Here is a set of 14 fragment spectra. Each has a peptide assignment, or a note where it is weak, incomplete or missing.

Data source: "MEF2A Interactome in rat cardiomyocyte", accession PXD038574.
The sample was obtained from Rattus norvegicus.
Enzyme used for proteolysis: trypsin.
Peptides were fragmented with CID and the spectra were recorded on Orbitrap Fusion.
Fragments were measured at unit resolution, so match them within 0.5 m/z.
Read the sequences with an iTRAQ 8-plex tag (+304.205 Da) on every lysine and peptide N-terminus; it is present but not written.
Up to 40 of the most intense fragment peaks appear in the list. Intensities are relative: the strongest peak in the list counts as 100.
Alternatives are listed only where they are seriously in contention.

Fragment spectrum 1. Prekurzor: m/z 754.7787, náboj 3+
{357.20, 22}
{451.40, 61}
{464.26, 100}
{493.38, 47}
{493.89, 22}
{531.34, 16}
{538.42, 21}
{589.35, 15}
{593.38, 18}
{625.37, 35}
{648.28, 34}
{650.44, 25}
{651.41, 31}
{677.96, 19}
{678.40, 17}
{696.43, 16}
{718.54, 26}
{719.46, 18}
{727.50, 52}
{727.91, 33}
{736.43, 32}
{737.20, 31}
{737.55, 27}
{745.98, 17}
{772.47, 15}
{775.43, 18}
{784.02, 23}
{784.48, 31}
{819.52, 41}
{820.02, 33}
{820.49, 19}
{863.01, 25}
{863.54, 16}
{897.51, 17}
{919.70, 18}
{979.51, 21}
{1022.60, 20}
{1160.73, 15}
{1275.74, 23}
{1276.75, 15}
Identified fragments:
* 451.40 = y1
* 531.34 = b2
* 538.42 = y2
* 625.37 = y3
* 677.96 = b11^2
* 696.43 = y4
* 718.54 = b12-H2O^2
* 727.50 = b12^2
* 784.02 = b13^2
* 819.52 = b14^2
* 863.01 = b15^2
* 897.51 = b16-H2O^2
* 979.51 = y7
Best hit: ILDPEGLALGAVIASSK [85%]
Calculated mass: 2261.3456 Da; Precursor error: -13.8 ppm; Neutral mass: 2261.314 Da

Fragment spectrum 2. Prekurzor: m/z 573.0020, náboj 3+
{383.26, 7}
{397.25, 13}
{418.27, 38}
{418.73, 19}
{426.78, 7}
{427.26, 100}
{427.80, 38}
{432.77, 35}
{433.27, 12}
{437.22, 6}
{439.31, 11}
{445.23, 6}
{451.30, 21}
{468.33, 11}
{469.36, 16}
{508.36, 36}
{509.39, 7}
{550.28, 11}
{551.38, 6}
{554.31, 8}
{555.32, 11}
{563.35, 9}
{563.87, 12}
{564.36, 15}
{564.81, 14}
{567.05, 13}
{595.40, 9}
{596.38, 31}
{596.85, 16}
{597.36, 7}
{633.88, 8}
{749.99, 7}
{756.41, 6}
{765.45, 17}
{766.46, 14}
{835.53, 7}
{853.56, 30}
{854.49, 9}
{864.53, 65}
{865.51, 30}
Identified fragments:
* 383.26 = b4^2
* 427.26 = y5^2
* 432.77 = b5^2
* 451.30 = y1
* 508.36 = y2
* 509.39 = y2+i
* 551.38 = b2
* 567.05 = p-H2O^3
* 596.38 = b8-H2O^2
* 756.41 = y4
* 765.45 = b4
* 835.53 = y5-H2O
* 853.56 = y5
* 854.49 = y5+i
* 864.53 = b5
* 865.51 = b5+i
Best hit: FVN(deam)VVPTFGK [95%]
Calculated mass: 1716.0072 Da; Precursor error: -13.4 ppm; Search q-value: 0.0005; Neutral mass: 1715.984 Da

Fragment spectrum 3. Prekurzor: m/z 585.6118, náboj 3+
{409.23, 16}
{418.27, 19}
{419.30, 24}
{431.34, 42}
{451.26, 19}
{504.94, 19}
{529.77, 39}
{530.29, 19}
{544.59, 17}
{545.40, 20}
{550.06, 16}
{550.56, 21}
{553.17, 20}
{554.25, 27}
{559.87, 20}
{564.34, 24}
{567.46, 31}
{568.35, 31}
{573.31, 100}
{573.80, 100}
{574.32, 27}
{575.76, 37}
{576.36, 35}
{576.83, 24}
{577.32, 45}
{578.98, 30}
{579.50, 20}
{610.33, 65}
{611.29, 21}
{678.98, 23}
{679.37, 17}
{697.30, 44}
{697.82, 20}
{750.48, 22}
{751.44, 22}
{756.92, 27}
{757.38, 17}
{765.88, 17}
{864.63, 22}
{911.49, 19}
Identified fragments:
* 409.23 = y3
* 419.30 = b2
* 451.26 = y9^2
* 529.77 = b9^2
* 553.17 = y5
* 573.31 = b10^2
* 610.33 = y6
* 611.29 = y6+i
* 679.37 = y7-H2O
* 697.30 = y7 or y15^2
* 911.49 = b8
Best hit: GGGFSSGGFSGGSFSR [90%]
Calculated mass: 1753.8327 Da; Precursor error: -10.9 ppm; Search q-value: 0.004; Neutral mass: 1753.814 Da

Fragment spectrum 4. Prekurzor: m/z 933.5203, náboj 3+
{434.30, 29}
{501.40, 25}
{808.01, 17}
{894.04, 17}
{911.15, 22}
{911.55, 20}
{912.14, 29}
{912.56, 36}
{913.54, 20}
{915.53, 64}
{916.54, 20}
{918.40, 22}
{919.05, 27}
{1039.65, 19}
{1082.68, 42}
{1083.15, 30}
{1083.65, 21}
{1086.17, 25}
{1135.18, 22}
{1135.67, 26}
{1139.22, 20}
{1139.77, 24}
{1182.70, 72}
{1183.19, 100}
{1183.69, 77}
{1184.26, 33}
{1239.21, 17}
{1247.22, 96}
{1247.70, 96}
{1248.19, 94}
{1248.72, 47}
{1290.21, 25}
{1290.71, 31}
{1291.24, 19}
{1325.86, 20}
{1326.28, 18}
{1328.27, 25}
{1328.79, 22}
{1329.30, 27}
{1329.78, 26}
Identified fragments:
* 434.30 = b1
* 808.01 = b13^2
* 894.04 = b15^2
* 911.15 = y18^2
* 912.56 = y9
* 913.54 = y9+i
* 1082.68 = y22^2
* 1135.18 = b20^2
* 1139.22 = y23^2
* 1182.70 = y24^2
* 1183.69 = y12 or b21^2
Best hit: ESLSGQAATRPLVATVGLNVPASVR isolated at M+1 [40%]; or ESLSGQ(deam)AATRPLVATVGLNVPASVR [20%]; or ESLSGQAATRPLVATVGLN(deam)VPASVR [15%]
Neutral mass: 2797.539 Da (M+1 peak)

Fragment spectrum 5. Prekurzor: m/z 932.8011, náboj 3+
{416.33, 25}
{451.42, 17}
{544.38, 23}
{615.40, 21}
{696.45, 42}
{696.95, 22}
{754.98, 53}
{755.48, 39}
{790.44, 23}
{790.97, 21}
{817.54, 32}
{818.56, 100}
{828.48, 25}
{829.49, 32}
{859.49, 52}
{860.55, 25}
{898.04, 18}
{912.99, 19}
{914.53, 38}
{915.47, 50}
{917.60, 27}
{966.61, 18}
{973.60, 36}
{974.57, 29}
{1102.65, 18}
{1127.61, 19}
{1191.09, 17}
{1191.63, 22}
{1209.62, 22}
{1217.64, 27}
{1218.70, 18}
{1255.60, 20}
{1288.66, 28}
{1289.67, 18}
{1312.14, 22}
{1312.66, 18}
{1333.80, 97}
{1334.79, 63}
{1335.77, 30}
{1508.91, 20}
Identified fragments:
* 416.33 = y4
* 544.38 = y5
* 615.40 = y6
* 696.45 = b12-H2O^2
* 754.98 = b13^2
* 790.44 = b14^2
* 859.49 = y8
* 860.55 = y8+i
* 973.60 = y9
* 1102.65 = y10
* 1191.09 = b21^2
* 1209.62 = b10
* 1217.64 = y11
* 1218.70 = y11+i
* 1255.60 = b23^2
* 1288.66 = y12
* 1289.67 = y12+i
* 1312.14 = b24^2
* 1508.91 = b13
Best hit: VSN(deam)GAGTMSVSLVADENPFAQGALR [75%]
Neutral mass: 2795.381 Da

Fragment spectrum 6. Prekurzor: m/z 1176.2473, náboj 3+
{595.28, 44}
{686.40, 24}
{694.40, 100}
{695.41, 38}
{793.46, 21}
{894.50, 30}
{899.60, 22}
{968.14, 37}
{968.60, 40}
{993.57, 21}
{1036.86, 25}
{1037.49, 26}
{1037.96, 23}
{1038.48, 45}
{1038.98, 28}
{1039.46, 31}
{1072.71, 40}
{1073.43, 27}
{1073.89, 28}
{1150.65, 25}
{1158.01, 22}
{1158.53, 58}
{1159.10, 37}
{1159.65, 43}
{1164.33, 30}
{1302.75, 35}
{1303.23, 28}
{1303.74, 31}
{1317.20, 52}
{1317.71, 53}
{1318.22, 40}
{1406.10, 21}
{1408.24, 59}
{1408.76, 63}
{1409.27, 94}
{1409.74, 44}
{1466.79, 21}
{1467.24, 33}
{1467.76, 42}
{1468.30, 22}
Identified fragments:
* 595.28 = y5
* 694.40 = y6
* 695.41 = y6+i
* 793.46 = y7
* 894.50 = y8
* 899.60 = b6
* 993.57 = y9
* 1038.48 = b15^2
* 1317.20 = b20^2
* 1408.24 = b22-H2O^2
* 1466.79 = b23^2
Best hit: NPNAVVTLENWQFEEWGSQVTVVSSDMR [60%]
Neutral mass: 3525.720 Da

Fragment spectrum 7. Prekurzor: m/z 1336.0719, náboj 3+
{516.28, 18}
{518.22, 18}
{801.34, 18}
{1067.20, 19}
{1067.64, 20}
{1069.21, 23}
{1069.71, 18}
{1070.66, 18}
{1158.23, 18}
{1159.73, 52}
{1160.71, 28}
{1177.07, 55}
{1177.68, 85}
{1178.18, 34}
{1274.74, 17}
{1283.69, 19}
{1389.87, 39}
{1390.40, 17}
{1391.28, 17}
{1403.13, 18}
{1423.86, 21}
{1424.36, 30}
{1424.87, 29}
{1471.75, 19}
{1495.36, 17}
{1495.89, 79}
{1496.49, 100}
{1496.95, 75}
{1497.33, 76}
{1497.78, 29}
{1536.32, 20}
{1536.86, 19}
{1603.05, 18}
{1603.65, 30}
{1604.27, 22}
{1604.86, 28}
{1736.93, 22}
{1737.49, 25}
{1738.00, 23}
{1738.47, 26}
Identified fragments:
* 1159.73 = y7
* 1160.71 = y7+i
* 1274.74 = y8
* 1389.87 = y9
* 1423.86 = b21^2
* 1471.75 = y10-NH3
* 1495.36 = y22^2
* 1604.27 = b24^2
* 1737.49 = y26^2
Best hit: NIILEEGKEILVGDVGQTVDDPYTTFVK isolated at M+1 [40%]; or N(deam)IILEEGKEILVGDVGQTVDDPYTTFVK [10%]
Neutral mass: 4005.194 Da (M+1 peak)

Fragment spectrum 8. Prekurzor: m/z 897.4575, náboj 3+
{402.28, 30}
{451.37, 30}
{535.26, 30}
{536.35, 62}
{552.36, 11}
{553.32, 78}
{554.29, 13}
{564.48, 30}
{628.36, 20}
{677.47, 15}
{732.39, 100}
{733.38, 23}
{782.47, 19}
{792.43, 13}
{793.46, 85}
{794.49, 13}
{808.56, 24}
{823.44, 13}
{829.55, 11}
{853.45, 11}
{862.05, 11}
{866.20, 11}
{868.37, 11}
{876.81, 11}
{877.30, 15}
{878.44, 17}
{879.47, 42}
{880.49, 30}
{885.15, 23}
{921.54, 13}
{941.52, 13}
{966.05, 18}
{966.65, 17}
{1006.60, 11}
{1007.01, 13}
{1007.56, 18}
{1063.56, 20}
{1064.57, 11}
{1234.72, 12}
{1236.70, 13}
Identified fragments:
* 451.37 = y1
* 536.35 = a2
* 564.48 = b2
* 677.47 = y3-H2O
* 732.39 = y10^2
* 792.43 = b10^2
* 808.56 = y4
* 921.54 = y5
* 1007.01 = y14^2
Best hit: MQDDYDRIQ(deam)LADLLEDK [55%]; or MQDDYDRIQLADLLEDK isolated at M+1 [35%]
Neutral mass: 2689.351 Da

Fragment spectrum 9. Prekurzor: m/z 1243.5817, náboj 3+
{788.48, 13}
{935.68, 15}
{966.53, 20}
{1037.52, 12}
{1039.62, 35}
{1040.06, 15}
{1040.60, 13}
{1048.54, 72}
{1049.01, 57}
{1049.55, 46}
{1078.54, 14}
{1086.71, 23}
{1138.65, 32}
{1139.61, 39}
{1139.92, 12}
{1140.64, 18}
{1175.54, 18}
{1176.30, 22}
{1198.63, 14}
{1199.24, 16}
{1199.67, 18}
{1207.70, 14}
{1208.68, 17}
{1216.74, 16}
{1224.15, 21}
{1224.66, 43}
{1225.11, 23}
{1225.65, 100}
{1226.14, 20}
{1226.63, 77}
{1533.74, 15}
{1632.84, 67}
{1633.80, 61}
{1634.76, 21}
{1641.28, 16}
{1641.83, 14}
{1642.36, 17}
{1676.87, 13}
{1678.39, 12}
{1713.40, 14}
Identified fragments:
* 966.53 = y6
* 1037.52 = y7
* 1039.62 = y16-H2O^2
* 1048.54 = y16^2
* 1224.15 = b20^2
* 1533.74 = b12
* 1632.84 = b13
* 1633.80 = b13+i
* 1641.28 = b25^2
* 1676.87 = y28^2
Best hit: APLATGEDDDDEVPDLVENFDEASKNEAN isolated at M+1 [45%]; or APLATGEDDDDEVPDLVEN(deam)FDEASKNEAN [15%]
Neutral mass: 3727.723 Da (M+1 peak)

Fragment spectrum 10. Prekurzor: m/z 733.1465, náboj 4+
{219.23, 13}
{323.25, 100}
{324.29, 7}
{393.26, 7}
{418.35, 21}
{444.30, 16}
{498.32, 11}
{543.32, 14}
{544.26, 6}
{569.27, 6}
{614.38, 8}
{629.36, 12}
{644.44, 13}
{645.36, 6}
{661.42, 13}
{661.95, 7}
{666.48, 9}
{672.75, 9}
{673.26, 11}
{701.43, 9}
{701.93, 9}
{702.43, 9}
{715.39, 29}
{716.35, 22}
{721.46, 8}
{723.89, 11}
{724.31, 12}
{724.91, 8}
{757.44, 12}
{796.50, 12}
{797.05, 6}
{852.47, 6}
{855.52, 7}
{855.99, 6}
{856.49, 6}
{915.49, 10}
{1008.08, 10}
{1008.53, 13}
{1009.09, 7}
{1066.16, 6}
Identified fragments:
* 418.35 = b1
* 444.30 = y4
* 543.32 = y5
* 544.26 = y5+i
* 644.44 = y6
* 645.36 = y6+i
* 701.43 = b4
* 701.93 = y14^2
* 757.44 = y7
* 852.47 = y17^2
* 855.52 = b14-H2O^2
* 915.49 = b6
* 1008.53 = y20^2
Best hit: IPADVDPLTITSSLSSDGVLTVN(deam)GPR [80%]
Neutral mass: 2928.557 Da

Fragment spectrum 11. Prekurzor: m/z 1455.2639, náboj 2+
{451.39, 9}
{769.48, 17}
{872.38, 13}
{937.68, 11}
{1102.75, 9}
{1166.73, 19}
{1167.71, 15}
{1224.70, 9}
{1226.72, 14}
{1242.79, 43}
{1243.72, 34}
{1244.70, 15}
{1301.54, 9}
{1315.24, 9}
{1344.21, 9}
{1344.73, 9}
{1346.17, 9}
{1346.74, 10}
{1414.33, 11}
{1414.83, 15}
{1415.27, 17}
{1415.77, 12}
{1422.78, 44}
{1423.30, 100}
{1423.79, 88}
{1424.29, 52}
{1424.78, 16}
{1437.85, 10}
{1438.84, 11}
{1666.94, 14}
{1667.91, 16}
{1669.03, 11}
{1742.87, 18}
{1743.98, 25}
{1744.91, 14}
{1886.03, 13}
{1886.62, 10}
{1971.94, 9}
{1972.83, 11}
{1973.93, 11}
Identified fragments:
* 451.39 = y1
* 769.48 = b4
* 937.68 = y5
* 1166.73 = y7
* 1167.71 = y7+i
* 1224.70 = b8-H2O
* 1242.79 = b8
* 1243.72 = b8+i
* 1414.83 = b10
* 1667.91 = y12
* 1669.03 = y12+i
* 1743.98 = b13
* 1744.91 = b13+i
Best hit: IITHPNFN(deam)GN(deam)TLDNDIM(ox)LIK [40%]; or IITHPN(deam)FN(deam)GNTLDNDIM(ox)LIK [25%]; or IITHPNFN(deam)GNTLDNDIM(ox)LIK isolated at M+1 [10%]
Neutral mass: 2908.513 Da

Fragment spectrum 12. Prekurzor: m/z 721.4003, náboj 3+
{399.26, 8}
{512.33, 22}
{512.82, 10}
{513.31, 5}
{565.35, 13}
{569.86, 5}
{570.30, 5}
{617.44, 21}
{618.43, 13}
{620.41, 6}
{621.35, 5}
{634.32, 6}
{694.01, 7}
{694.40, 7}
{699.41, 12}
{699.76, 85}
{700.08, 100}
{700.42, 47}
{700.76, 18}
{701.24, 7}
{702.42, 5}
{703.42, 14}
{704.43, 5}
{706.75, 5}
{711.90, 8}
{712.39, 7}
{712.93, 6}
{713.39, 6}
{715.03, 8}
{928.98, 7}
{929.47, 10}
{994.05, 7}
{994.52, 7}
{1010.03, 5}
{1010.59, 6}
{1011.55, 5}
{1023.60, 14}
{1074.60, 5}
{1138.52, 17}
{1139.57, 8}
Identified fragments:
* 512.33 = b4^2 or y8-H2O^2
* 569.86 = y9^2
* 715.03 = p-H2O^3
* 994.05 = b12^2
* 1023.60 = b4
* 1138.52 = y9
* 1139.57 = y9+i
Best hit: KTGQPM(ox)INLYTDR isolated at M+1 [35%]
Neutral mass: 2161.179 Da (M+1 peak)

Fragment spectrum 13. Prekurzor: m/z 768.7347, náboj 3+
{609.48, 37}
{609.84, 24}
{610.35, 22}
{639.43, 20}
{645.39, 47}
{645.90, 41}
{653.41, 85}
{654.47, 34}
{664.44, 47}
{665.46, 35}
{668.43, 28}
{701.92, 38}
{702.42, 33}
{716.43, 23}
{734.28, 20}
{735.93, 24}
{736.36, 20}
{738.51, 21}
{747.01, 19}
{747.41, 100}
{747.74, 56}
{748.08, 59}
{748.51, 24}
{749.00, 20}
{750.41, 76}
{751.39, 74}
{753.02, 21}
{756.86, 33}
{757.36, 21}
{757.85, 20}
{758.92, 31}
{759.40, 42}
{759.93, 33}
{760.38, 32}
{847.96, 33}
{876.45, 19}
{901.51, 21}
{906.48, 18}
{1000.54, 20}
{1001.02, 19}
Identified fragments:
* 609.48 = y3
* 609.84 = b8^2
* 645.39 = b9^2
* 701.92 = b10^2
* 738.51 = b4
* 847.96 = b12^2
* 876.45 = b13^2
* 901.51 = y5
Best hit: QGTFHSQQALEYGTK isolated at M+1 [35%]
Neutral mass: 2303.182 Da (M+1 peak)

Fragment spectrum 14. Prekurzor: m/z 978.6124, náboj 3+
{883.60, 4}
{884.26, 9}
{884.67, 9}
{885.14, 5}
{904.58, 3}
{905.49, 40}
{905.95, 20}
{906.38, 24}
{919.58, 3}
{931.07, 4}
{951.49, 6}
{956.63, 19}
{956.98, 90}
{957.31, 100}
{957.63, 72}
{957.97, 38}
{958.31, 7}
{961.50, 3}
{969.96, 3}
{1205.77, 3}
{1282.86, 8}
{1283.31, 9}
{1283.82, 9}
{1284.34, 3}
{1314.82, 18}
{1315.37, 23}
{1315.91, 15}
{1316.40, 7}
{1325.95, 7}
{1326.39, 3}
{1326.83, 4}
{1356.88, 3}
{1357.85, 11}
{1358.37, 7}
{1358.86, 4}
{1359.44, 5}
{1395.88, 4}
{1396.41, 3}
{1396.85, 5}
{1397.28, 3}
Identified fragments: -
Best hit: GKFM(ox)KPGKVVLVLAGR isolated at M+1 [60%]
Neutral mass: 2932.815 Da (M+1 peak)